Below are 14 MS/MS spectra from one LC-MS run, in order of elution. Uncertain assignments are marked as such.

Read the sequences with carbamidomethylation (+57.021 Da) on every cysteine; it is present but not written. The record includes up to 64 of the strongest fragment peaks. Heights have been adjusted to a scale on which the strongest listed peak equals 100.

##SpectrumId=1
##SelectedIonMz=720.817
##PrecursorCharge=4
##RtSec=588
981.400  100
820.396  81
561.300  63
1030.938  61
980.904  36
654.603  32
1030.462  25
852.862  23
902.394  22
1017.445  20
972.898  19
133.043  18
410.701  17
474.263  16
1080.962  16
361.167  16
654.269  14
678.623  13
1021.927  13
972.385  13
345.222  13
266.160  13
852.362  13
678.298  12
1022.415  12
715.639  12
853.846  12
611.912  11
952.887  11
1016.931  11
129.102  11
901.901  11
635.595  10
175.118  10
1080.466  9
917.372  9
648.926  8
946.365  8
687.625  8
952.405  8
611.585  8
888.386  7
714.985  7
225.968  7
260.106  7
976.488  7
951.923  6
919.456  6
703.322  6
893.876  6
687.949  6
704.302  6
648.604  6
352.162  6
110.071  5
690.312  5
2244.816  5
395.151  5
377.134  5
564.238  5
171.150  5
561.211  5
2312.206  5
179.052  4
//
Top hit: CPHKPLGEN(deam)NCGHSEDAGVVCSEAVR
Certainty: 0.45
Next best: CPHKPLGENN(deam)CGHSEDAGVVCSEAVR [0.15]
These differ only in where the modification sits.
Labelled peaks (first sequence): y1 (175.118), y3 (345.222), y4 (474.263), y5 (561.300), y6^2 (361.167), y7 (820.396), y7^2 (410.701), y9 (976.488), b3 (395.151), b8 (919.456), b16^2 (917.372), b16^3 (611.912), b17^2 (952.887), b17^3 (635.595), b18^2 (981.400), b18^3 (654.603), b19^2 (1030.938), b19^3 (687.625), b20^2 (1080.466), y6-H2O (703.322), y6-NH3 (704.302), y6-H2O^2 (352.162), b3-H2O (377.134), b9-NH3 (1017.445), b18-H2O^2 (972.385), b18-NH3^2 (972.898), b19-H2O^2 (1021.927), b19-NH3^2 (1022.415), a1 (133.043), VC internal (260.106), HK internal (266.160), immonium H (110.071), b20^2+i (1080.962)

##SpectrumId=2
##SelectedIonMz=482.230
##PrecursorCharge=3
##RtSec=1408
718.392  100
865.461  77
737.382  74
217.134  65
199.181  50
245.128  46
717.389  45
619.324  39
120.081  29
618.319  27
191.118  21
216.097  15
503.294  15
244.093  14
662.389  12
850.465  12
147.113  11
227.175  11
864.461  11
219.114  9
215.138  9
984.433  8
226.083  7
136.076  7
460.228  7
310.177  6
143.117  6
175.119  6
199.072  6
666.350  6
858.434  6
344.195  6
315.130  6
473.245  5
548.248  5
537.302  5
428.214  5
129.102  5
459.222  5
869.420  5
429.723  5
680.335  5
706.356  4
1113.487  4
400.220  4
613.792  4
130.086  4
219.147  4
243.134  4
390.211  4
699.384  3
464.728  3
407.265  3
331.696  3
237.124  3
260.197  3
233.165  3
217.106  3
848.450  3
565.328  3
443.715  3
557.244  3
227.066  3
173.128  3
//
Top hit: AFLEDYGTHYTK
Certainty: 0.85
Labelled peaks: y1 (147.113), y6 (706.356), y7 (869.420), y8 (984.433), y9 (1113.487), y9^2 (557.244), y10^2 (613.792), b2 (219.114), y1-H2O (129.102), y1-NH3 (130.086), y9-H2O^2 (548.248), a2 (191.118), immonium F (120.081), immonium Y (136.076)

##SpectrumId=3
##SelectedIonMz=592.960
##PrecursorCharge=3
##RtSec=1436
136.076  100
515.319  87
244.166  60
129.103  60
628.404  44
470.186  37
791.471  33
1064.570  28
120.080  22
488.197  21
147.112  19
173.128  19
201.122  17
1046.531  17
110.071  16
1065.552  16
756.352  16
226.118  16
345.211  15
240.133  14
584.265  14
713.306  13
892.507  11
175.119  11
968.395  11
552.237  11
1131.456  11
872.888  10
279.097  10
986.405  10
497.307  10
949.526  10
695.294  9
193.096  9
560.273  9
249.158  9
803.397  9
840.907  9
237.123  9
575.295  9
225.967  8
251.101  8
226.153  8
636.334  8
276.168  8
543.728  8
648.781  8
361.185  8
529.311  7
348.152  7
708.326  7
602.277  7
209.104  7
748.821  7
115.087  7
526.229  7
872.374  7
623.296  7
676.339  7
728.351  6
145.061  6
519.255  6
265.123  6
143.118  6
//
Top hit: EKDDPQN(deam)GTYIGLTPK
Certainty: 0.90
Labelled peaks: y1 (147.112), y2 (244.166), y3 (345.211), y5 (515.319), y6 (628.404), y7 (791.471), y8 (892.507), y9 (949.526), y10 (1064.570), b4 (488.197), b6 (713.306), b9 (986.405), y1-H2O (129.103), y2-H2O (226.153), y5-H2O (497.307), y5-H2O^2 (249.158), y10-H2O (1046.531), y12-H2O^2 (636.334), b2-H2O (240.133), b4-H2O (470.186), b6-H2O (695.294), b6-H2O^2 (348.152), b9-H2O (968.395), b10-H2O (1131.456), b13-NH3^2 (708.326), PQ internal (226.118), immonium Y (136.076)

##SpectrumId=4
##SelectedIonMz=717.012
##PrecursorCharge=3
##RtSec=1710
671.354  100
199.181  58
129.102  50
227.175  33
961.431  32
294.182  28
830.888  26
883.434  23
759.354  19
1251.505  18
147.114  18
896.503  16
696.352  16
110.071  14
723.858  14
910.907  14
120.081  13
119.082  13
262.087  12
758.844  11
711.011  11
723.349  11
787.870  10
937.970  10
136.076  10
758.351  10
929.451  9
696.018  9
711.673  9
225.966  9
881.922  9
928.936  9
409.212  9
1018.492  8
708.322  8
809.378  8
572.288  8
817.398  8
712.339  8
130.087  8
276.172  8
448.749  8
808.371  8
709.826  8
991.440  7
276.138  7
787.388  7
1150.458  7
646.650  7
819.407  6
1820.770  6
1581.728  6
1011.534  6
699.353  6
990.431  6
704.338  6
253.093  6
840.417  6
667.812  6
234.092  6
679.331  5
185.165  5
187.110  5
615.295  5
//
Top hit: LLTCSEDGNFKPDPPACVK via the M+1 peak
Certainty: 0.99
Labelled peaks: y1 (147.114), y6 (671.354), y8 (883.434), y9 (1011.534), y14^2 (787.388), y15^2 (830.888), y16 (1820.770), y16^2 (910.907), y17^2 (961.431), b2 (227.175), b6 (704.338), b9 (990.431), b14^2 (787.870), y1-H2O (129.102), y1-NH3 (130.087), a2 (199.181), parent-NH3^3 (711.011), TC-CO internal (234.092), TC internal (262.087), FK internal (276.172), immonium F (120.081), b9+i (991.440)

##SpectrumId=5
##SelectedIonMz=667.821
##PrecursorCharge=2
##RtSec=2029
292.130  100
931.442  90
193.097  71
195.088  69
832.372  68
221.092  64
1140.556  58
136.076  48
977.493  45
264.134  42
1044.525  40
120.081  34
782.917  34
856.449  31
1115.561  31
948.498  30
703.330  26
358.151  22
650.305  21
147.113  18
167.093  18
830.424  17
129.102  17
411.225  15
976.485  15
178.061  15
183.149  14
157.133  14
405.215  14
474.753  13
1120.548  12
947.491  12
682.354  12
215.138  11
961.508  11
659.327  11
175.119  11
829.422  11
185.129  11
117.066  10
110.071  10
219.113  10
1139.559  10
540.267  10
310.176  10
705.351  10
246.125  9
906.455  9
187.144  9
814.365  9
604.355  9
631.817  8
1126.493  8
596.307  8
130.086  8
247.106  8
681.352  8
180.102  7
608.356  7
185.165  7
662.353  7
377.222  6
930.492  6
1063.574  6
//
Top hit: GHYFFSVYASR via the M+1 peak
Certainty: 0.80
Labelled peaks: y1 (175.119), y6 (682.354), y7 (829.422), y8 (976.485), y9 (1139.559), b2 (195.088), b3 (358.151), a2 (167.093), immonium H (110.071), immonium F (120.081), immonium Y (136.076), y7+i (830.424), y8+i (977.493), y9+i (1140.556)

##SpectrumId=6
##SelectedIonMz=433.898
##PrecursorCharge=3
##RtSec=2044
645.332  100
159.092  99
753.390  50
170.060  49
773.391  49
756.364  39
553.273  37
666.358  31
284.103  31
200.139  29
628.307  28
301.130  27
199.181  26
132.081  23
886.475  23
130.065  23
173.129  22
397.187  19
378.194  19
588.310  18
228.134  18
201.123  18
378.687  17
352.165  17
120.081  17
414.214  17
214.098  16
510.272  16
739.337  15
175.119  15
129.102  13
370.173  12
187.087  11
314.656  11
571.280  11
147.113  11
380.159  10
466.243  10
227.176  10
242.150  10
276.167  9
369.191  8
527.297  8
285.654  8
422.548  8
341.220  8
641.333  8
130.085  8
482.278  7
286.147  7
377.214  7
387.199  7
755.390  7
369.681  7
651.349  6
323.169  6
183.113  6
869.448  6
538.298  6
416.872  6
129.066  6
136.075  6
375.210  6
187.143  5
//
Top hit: WNLLQGQT(-h2o)TTR
Certainty: 0.85
Labelled peaks: y1 (175.119), y2 (276.167), y3 (377.214), y5 (588.310), y6 (645.332), y6^2 (323.169), y7 (773.391), y7^2 (387.199), y8 (886.475), b2 (301.130), b3 (414.214), b4 (527.297), y5-NH3 (571.280), y5-H2O^2 (285.654), y5-NH3^2 (286.147), y6-NH3 (628.307), y6-NH3^2 (314.656), y7-NH3 (756.364), y7-H2O^2 (378.194), y7-NH3^2 (378.687), y8-NH3 (869.448), b2-NH3 (284.103), b3-NH3 (397.187), b4-NH3 (510.272), LL-CO internal (199.181), NL-CO internal (200.139), LL internal (227.176), NL internal (228.134), LQ internal (242.150), NLL internal (341.220), GQT(-h2o)T internal (370.173), immonium W (159.092)

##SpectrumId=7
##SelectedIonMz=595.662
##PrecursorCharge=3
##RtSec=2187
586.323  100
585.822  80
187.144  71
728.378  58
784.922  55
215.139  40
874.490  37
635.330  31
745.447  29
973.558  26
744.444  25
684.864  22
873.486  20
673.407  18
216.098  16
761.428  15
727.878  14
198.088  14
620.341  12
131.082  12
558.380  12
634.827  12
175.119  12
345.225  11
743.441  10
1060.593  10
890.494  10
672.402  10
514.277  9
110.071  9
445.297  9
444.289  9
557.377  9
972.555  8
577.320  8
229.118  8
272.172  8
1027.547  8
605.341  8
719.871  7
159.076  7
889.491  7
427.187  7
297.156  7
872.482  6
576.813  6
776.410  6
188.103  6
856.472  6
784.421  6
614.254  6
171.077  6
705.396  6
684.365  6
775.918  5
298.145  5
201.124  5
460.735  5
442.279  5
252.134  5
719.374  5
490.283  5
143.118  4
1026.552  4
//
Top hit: TLISVGGQHQGVYGLPR via the M+3 peak
Certainty: 0.98
Labelled peaks: y1 (175.119), y2 (272.172), y4 (442.279), y5 (605.341), y7 (761.428), y8 (889.491), y9 (1026.552), y12^2 (634.827), y13^2 (684.365), y14^2 (727.878), y15^2 (784.421), b2 (215.139), y14-NH3^2 (719.374), y15-NH3^2 (775.918), a2 (187.144), immonium H (110.071), y12^2+i (635.330), y13^2+i (684.864), y14-NH3^2+i (719.871), y14^2+i (728.378), y15^2+i (784.922), y8+i (890.494), y9+i (1027.547)

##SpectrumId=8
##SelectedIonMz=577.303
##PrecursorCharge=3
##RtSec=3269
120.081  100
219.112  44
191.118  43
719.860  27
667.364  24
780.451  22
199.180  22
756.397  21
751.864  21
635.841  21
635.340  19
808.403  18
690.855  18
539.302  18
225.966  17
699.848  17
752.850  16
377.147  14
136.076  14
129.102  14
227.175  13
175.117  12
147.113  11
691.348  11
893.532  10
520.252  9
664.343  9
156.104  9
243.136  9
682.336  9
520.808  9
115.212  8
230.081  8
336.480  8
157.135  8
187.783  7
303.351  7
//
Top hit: FALENN(deam)FLLQHNIR
Certainty: 0.60
Next best: FALEN(deam)NFLLQHNIR [0.40]
These differ only in where the modification sits.
Labelled peaks (first sequence): y1 (175.117), y4 (539.302), y5 (667.364), y6 (780.451), y7 (893.532), y8^2 (520.808), y10^2 (635.340), y11^2 (699.848), y12^2 (756.397), b2 (219.112), y11-H2O^2 (690.855), y11-NH3^2 (691.348), a2 (191.118), LL-CO internal (199.180), LL internal (227.175), NN(deam)F internal (377.147), immonium F (120.081), y10^2+i (635.841)

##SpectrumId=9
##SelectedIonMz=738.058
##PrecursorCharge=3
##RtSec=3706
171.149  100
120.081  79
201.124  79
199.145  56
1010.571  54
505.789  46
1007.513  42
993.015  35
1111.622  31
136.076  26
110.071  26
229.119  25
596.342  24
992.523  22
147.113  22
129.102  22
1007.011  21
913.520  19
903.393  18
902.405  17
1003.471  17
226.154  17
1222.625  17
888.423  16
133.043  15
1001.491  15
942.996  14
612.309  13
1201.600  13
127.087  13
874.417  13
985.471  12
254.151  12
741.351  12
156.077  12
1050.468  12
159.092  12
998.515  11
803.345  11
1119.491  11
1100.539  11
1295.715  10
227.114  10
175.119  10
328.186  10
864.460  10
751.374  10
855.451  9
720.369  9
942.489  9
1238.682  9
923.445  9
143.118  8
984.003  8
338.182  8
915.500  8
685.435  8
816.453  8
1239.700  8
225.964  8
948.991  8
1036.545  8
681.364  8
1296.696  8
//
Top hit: VVEYEMLHVTPPMGPSLAIK via the M+1 peak
Certainty: 0.90
Labelled peaks: y1 (147.113), y7 (685.435), y8 (816.453), y9 (913.520), y10 (1010.571), y10^2 (505.789), y11 (1111.622), y17^2 (942.489), y18^2 (1007.011), b2 (199.145), b3 (328.186), b8 (1001.491), b9 (1100.539), b10 (1201.600), y1-H2O (129.102), y18-NH3^2 (998.515), a2 (171.149), HVT internal (338.182), immonium H (110.071), immonium Y (136.076), y17^2+i (942.996), y18^2+i (1007.513)

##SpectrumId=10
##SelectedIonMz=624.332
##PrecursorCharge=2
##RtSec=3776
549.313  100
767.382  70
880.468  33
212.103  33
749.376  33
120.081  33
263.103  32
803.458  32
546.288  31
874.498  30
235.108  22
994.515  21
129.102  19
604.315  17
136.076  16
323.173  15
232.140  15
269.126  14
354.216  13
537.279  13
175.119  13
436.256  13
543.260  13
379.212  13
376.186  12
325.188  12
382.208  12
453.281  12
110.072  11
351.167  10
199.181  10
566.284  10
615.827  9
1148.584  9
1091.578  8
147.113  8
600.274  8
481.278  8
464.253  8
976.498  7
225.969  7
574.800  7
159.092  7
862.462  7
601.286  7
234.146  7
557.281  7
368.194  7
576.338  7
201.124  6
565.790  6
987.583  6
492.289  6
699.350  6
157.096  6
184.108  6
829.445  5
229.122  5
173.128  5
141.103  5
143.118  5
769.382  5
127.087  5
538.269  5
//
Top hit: VGPNLW(diox)GLFGR
Certainty: 0.90
Labelled peaks: y1 (175.119), y2 (232.140), y3 (379.212), y4 (492.289), y5 (549.313), y6 (767.382), y7 (880.468), y8 (994.515), y9 (1091.578), y9^2 (546.288), y10 (1148.584), y10^2 (574.800), b2 (157.096), b4 (368.194), b5 (481.278), b6 (699.350), y10-NH3^2 (566.284), b4-NH3 (351.167), b5-NH3 (464.253), a2 (129.102), a5 (453.281), parent-NH3^2 (615.827), PN-CO internal (184.108), PN internal (212.103), GPN internal (269.126), PNL internal (325.188), GPNL internal (382.208), PNLW(diox) internal (543.260), PNLW(diox)G internal (600.274), immonium F (120.081), immonium W (159.092)

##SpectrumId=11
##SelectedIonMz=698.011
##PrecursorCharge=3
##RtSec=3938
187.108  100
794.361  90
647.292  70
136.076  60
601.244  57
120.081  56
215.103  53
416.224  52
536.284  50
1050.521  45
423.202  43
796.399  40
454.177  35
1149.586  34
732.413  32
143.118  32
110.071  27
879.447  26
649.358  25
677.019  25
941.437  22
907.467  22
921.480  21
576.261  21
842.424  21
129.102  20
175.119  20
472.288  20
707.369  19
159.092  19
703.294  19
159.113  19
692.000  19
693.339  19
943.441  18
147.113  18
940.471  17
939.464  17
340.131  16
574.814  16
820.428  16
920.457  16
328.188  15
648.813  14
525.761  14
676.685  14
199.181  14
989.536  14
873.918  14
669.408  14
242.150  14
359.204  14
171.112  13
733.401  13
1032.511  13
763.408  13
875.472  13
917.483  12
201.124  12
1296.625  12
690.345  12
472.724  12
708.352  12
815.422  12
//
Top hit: DVIQNHLTEVM(diox)MLLTM(ox)R
Certainty: 0.50
Next best: DVIQNHLTEVMM(diox)LLTM(ox)R [0.40]
These differ only in where the modification sits.
Labelled peaks (first sequence): y1 (175.119), y3 (423.202), y4 (536.284), y5 (649.358), y7 (943.441), y11^2 (693.339), y15^2 (939.464), b2 (215.103), b3 (328.188), b7 (820.428), b8 (921.480), b9 (1050.521), b9^2 (525.761), b10 (1149.586), y3-CH4SO (359.204), y4-CH4SO (472.288), y7-CH4SO (879.447), y14-H2O^2 (873.918), y15-CH4SO^2 (907.467), b9-H2O (1032.511), a2 (187.108), parent-H2O^3 (692.000), immonium H (110.071)

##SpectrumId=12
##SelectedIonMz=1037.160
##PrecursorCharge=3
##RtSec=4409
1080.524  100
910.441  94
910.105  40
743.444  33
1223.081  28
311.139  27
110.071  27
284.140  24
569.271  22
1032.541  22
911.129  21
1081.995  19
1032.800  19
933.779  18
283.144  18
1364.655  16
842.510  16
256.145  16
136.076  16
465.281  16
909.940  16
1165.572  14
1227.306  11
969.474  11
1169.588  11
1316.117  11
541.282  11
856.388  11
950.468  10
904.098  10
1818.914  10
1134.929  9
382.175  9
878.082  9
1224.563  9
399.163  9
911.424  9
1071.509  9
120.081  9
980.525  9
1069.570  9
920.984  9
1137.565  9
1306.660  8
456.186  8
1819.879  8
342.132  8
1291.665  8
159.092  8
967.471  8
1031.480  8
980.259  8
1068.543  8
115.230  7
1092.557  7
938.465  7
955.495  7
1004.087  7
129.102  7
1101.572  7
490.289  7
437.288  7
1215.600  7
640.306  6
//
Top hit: YFAPWN(deam)GIPEDPVTGSAHTVLGSYWSEK
Certainty: 0.90
Labelled peaks: y7 (856.388), y8 (969.474), y9 (1068.543), y10 (1169.588), y11 (1306.660), y17 (1818.914), y18^2 (967.471), y20^2 (1080.524), y22^2 (1165.572), y23^2 (1223.081), y24^2 (1316.117), y25^2 (1364.655), y25^3 (910.105), y26^3 (933.779), b2 (311.139), b3 (382.175), y1-H2O (129.102), y20-H2O^2 (1071.509), a2 (283.144), parent-NH3^3 (1031.480), PED internal (342.132), PWN(deam)G internal (456.186), PWN(deam)GI internal (569.271), immonium H (110.071), immonium F (120.081), immonium Y (136.076), immonium W (159.092), y25^3+i (910.441)

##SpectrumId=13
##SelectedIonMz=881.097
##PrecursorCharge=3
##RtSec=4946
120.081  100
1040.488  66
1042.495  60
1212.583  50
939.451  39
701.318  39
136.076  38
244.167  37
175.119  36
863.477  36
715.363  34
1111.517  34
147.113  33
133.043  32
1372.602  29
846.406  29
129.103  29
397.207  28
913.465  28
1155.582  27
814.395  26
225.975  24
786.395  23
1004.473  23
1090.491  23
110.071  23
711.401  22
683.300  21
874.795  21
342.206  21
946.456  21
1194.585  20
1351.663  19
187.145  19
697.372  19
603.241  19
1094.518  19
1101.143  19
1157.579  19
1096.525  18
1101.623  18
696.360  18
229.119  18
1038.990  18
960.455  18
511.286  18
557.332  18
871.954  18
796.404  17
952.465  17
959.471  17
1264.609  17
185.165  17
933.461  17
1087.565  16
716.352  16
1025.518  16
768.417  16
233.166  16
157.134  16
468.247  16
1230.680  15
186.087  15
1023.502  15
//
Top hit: GAGTDEAVLVEILCTATNEDIASYK via the M+1 peak
Certainty: 0.99
Labelled peaks: y1 (147.113), y3 (397.207), y4 (468.247), y6 (696.360), y8 (939.451), y9 (1040.488), y10 (1111.517), y11 (1212.583), y12 (1372.602), b3 (186.087), b8 (701.318), b9 (814.395), b10 (913.465), b11 (1042.495), b12 (1155.582), y1-H2O (129.103), y10-NH3 (1094.518), y11-H2O (1194.585), b8-H2O (683.300), a9 (786.395), immonium C(cam) (133.043), immonium Y (136.076)

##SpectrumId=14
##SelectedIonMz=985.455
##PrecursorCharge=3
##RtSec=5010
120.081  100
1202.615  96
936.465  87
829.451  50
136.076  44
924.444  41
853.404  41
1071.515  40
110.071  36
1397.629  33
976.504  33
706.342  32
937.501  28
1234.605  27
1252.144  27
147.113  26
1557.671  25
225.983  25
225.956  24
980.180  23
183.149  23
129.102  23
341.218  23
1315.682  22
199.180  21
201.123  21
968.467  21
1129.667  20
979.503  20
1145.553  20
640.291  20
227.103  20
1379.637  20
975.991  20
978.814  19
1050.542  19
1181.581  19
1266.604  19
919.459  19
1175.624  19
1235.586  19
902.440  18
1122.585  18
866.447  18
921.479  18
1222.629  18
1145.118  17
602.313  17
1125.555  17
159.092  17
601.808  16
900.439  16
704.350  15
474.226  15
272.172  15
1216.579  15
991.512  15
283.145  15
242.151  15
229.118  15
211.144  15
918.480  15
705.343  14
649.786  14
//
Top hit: HCLPGWTLMNSVCYYFAFSEDLSR via the M+1 peak
Certainty: 0.40
Next best: HCLPGWTLMN(deam)SVCYYFAFSEDLSR [0.35]
A deamidated peptide is hard to tell from a heavier isotope of the unmodified one.
Labelled peaks (first sequence): y6 (706.342), y7 (853.404), y8 (924.444), y9 (1071.515), y11 (1397.629), y12 (1557.671), y10-H2O (1216.579), b8-H2O^2 (474.226), b11-H2O^2 (640.291), b12-NH3 (1379.637), immonium H (110.071), immonium F (120.081), immonium Y (136.076), immonium W (159.092)

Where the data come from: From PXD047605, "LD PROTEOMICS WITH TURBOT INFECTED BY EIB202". Species sampled: Scophthalmus maximus. The sample: material: liver lipid droplets; time: 48 hours post-injection; treatment: PBS injection (control). Proteolysis was carried out with trypsin. Instrument: Q Exactive HF; fragmentation: HCD.